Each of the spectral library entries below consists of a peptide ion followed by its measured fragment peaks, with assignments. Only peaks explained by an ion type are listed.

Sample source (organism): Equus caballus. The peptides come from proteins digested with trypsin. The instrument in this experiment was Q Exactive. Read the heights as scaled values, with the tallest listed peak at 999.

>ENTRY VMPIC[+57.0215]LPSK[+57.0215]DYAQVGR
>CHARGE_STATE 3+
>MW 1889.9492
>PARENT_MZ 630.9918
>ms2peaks
101.071 221 <Q immonium>
104.053 193 <M immonium>
133.043 215 <C(cam) immonium>
136.076 641 <Y immonium>
175.119 275 <y1>
203.121 873 <a2>
231.117 169 <b2>
232.141 139 <y2>
331.209 131 <y3>
371.175 713 <internal-PIC[+57.0215]>
485.237 118 <internal-PSK[+57.0215]D>
497.260 142 <y8(2+)>
530.305 171 <y5>
589.302 561 <y10(2+)>
645.842 136 <y11(2+)>
693.367 466 <y6>
808.396 305 <y7>
1080.539 154 <y9>
1177.595 999 <y10>
$$$$
P(correct): 90%